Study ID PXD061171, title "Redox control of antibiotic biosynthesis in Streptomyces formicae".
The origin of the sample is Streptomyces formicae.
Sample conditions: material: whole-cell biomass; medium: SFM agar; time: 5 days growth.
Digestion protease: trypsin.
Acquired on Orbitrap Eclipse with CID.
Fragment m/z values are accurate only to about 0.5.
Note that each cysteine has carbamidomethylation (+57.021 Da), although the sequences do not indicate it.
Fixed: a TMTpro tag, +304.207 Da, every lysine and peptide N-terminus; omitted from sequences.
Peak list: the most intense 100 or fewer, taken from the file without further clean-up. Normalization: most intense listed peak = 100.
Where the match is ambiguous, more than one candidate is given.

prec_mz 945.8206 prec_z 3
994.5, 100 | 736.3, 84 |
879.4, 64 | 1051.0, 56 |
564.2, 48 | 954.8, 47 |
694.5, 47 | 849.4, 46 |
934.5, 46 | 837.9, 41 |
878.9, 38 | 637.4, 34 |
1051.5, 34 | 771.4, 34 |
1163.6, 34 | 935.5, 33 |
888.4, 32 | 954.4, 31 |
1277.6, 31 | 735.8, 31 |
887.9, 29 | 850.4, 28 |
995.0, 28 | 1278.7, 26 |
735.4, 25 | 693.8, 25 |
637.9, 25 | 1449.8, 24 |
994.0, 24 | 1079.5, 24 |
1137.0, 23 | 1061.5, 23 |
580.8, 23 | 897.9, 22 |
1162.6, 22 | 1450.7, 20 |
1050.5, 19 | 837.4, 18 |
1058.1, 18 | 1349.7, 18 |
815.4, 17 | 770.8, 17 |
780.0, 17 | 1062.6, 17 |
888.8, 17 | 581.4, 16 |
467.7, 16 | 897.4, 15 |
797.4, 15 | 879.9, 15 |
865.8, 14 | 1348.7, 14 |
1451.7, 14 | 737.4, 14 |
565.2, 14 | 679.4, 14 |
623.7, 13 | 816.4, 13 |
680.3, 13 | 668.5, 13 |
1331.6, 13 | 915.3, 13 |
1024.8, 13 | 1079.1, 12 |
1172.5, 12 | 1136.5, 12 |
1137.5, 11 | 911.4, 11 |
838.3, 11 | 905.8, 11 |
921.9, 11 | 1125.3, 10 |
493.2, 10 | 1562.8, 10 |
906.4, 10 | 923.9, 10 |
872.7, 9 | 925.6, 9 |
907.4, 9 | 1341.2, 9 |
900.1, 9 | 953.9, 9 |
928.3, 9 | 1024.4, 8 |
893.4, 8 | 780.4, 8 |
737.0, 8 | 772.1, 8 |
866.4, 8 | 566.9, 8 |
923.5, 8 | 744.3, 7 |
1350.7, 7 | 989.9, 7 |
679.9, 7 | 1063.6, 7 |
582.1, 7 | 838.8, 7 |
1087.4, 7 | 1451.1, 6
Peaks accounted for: 994.5 [b15^2+] | 736.3 [y7] | 1051.0 [b16^2+] | 564.2 [y5] | 849.4 [y8] | 934.5 [b5] | 837.9 [b12^2+] | 878.9 [b13-H2O^2+] | 637.4 [b8^2+] | 935.5 [b5 isotope] | 888.4 [b13^2+] | 1277.6 [y12] | 850.4 [y8 isotope] | 1278.7 [y12 isotope] | 693.8 [b9^2+] | 1449.8 [y14] | 1079.5 [b17^2+] | 1137.0 [b18^2+] | 1061.5 [y10] | 580.8 [b7^2+] | 1162.6 [y11] | 1450.7 [y14 isotope] | 780.0 [b11^2+] | 1062.6 [y10 isotope] | 467.7 [b5^2+] | 797.4 [b4] | 1348.7 [y13] | 565.2 [y5 isotope] | 679.4 [y6] | 668.5 [b3] | 1331.6 [b22^2+ or y13-NH3] | 493.2 [y4] | 1562.8 [y15] | 906.4 [a5] | 744.3 [b10^2+]
Suggested sequence: YAEEHPELLTADTIVIGDAGNFR 0.99
Modified residues: only the fixed ones
Chemical formula: C120[13C]7H196N30[15N]2O41
Precursor mass error: -0.4 ppm
Share of listed intensity explained: 49%
Bonds covered: 15 of 22
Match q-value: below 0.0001
Residues whose order the peaks leave open: Y1-E3, P6-E7, I14-V15, G20-R23